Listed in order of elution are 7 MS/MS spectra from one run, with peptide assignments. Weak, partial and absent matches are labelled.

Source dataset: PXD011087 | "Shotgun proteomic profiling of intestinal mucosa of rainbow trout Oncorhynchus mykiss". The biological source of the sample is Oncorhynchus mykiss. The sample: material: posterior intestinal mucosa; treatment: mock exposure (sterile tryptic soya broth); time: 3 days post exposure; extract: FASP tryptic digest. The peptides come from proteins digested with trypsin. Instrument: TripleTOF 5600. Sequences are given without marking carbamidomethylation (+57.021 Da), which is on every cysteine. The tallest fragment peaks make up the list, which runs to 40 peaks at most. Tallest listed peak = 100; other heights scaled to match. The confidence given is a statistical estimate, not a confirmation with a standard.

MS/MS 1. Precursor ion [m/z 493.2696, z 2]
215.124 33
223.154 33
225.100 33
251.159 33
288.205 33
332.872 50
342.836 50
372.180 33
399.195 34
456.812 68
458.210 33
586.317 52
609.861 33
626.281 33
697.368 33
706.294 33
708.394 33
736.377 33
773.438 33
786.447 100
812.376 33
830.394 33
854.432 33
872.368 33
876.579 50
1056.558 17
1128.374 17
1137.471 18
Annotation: none made
Match: no peptide assigned

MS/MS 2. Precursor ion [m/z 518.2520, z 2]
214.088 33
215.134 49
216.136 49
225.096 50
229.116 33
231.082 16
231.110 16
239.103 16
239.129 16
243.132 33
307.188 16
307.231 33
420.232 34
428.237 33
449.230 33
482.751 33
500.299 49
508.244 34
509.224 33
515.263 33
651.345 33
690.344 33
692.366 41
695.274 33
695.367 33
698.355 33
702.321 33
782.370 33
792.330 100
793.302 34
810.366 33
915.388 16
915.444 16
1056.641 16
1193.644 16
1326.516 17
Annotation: none made
Match: none found

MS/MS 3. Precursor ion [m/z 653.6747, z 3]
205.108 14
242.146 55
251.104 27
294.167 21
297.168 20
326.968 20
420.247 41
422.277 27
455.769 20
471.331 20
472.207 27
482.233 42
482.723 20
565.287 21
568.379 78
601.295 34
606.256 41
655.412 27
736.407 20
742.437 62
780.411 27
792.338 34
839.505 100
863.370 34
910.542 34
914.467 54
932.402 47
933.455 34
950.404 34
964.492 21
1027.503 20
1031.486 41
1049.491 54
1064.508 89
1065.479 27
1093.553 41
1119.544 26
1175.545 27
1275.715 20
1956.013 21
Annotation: none made
Match: no peptide assigned

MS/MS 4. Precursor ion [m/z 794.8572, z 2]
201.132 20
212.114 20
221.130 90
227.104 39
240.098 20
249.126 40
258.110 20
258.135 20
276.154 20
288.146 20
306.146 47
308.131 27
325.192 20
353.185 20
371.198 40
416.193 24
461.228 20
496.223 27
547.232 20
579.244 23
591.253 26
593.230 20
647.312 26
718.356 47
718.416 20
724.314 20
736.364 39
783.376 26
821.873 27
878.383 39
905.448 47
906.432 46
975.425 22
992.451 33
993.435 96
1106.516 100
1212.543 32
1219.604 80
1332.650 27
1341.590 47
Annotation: none made
Match: no confident match

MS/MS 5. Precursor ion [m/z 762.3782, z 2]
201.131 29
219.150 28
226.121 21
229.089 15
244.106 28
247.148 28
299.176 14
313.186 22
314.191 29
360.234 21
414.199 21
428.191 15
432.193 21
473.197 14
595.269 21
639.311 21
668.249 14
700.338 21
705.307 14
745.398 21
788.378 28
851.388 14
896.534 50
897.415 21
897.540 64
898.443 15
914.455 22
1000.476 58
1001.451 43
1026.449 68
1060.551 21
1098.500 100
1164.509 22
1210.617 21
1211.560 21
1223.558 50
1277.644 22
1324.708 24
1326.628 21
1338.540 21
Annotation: none made
Match: none found

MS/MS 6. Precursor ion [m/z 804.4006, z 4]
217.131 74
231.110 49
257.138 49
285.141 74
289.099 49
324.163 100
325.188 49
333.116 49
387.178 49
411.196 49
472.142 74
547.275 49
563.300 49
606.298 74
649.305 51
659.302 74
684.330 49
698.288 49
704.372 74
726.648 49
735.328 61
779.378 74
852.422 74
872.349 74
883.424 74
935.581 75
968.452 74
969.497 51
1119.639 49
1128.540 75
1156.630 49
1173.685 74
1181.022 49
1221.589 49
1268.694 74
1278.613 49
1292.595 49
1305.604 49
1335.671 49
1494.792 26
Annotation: none made
Match: unknown

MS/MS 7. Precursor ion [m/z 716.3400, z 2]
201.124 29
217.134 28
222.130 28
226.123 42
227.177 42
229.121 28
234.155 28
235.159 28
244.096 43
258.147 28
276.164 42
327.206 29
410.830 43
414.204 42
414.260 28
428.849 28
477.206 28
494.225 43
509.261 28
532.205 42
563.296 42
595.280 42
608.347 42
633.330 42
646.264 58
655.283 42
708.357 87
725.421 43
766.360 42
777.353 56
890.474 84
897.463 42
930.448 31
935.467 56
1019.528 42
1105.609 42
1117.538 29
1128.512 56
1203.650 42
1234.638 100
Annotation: none made
Match: none found